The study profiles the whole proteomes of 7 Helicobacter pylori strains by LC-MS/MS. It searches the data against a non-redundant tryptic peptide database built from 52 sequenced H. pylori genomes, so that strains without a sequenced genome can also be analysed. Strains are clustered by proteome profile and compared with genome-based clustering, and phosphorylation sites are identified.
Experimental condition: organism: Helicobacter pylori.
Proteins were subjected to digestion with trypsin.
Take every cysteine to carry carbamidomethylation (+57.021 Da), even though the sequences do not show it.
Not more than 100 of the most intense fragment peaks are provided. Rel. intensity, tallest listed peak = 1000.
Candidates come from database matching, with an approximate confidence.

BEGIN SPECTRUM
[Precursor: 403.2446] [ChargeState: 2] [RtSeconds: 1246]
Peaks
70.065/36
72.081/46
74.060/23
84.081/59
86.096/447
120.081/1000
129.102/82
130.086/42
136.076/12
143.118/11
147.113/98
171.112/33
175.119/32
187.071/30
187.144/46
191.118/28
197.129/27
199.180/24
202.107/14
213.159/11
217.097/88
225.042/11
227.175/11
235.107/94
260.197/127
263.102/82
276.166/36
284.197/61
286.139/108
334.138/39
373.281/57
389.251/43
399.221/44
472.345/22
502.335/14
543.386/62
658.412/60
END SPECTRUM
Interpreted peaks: 147.113 is y1 | 260.197 is y2 | 373.281 is y3 | 472.345 is y4 | 543.386 is y5 | 658.412 is y6 | 263.102 is b2 | 334.138 is b3 | 129.102 is y1-H2O | 130.086 is y1-NH3 | 235.107 is a2 | 143.118 is internal AV-CO | 171.112 is internal AV | 187.071 is internal DA | 199.180 is internal IL-CO | 213.159 is internal VI | 227.175 is internal IL | 284.197 is internal AVI | 286.139 is internal DAV | 399.221 is internal DAVI | 72.081 is immonium V | 84.081 is immonium K-NH3 | 86.096 is immonium L/I | 120.081 is immonium F
Plausible peptides:
  FDAVILK: confident
PTMs: none | Molecular formula: C39H64N8O10 | Precursor error: +0.1 ppm | Share of listed intensity explained: 87% | Protein match: Protein translocase subunit SecA (secA, O25475) | Position in protein: 424-430 | Protein's organism: Helicobacter pylori | Neutral mass: 804.475 Da | Stretches of unproven order: none